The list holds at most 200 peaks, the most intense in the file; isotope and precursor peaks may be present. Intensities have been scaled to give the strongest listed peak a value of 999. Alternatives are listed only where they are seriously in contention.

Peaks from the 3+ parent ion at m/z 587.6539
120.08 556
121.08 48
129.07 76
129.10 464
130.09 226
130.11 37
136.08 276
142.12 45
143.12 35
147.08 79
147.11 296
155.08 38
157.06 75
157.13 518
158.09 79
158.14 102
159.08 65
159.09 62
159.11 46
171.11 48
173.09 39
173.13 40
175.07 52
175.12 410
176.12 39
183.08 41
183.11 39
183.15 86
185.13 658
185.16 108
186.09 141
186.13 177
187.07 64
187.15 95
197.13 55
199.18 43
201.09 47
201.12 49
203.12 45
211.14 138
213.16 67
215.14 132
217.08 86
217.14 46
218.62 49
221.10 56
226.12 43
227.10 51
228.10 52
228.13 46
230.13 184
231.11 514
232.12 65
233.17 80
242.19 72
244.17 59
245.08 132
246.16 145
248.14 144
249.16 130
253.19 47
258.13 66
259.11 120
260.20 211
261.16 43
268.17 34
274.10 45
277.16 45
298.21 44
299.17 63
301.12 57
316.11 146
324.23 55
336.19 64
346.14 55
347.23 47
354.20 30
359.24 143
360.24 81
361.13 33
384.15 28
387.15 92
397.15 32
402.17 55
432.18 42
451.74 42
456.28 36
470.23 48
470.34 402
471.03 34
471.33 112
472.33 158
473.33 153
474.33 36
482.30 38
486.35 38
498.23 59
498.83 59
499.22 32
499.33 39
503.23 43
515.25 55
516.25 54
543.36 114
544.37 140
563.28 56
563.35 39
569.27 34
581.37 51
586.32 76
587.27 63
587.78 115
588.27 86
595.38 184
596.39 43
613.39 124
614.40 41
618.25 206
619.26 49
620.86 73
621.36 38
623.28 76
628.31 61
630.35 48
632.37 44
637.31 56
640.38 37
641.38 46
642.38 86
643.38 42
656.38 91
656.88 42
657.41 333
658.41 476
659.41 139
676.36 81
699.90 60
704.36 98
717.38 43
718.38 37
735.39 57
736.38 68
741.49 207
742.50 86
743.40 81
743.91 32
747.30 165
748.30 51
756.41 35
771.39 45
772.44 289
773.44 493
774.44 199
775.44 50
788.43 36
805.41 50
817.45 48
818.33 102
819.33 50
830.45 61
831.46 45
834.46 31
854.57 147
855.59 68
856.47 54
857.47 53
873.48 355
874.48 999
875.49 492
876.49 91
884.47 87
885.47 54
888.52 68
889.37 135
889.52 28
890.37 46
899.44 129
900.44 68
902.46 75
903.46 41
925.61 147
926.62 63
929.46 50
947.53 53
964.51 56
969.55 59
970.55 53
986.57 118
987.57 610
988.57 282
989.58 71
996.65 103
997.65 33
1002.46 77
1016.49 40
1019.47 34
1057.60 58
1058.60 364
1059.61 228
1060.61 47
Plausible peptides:
1. QFSSADEAALKE(+14.02)PIIK, 0.90
Modifications: methylation on E12
Error: +2.4 ppm
Explained intensity: 27%
Order not shown by the fragments: Q1-S3
Assignments: imm(F) (120.08), y1-H2O (129.10), y4 (470.34), y1 (147.11), y1-NH3 (130.09), y2 (260.20), y6 (741.49), b6-H2O (618.25), y5-H2O (595.38), b7-H2O (747.30), y7 (854.57), y8 (925.61), internal-ADE (316.11), a2 (248.14), b9-H2O (889.37), y5 (613.39), b2-NH3 (259.11), y9 (996.65), b8-H2O (818.33), y3++ (187.15), internal-ADEA (387.15), y12++ (656.38), y6 isotope (742.50), b10-H2O (1002.46), y11++ (620.86), y2-H2O (242.19), b2-H2O (258.13), internal-E(+14.02)PI-H2O (336.19), y8 isotope (926.62), y13++ (699.90), y9++ (498.83), b12-H2O++ (637.31), b3-NH3 (346.14), internal-PII (324.23), b7-H2O isotope (748.30), b8-H2O isotope (819.33), b6-H2O isotope (619.26), imm(F) isotope (121.08), b9-H2O isotope (890.37), internal-SAD (274.10), b5-H2O (503.23), y5-H2O isotope (596.39), y12++ isotope (656.88), y5 isotope (614.40), y9++ isotope (499.33), y10++ (563.35), internal-LKE(+14.02)P (482.30), y11++ isotope (621.36), y1-H2O isotope (130.11), internal-ALKE(+14.02) (456.28), y9 isotope (997.65), internal-SSAD (361.13), internal-E(+14.02)PI (354.20)

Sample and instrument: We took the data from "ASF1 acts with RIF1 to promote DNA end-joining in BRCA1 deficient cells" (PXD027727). Biological source: Homo sapiens. Sample conditions: strain: HEK293T; material: cells; genotype: SFB tag knock-in at endogenous RIF1 N-terminus; treatment: bait: SFB-RIF1; extract: soluble fraction, tandem affinity purification. The digestion used trypsin. Recorded with HCD fragmentation (instrument: Q Exactive HF).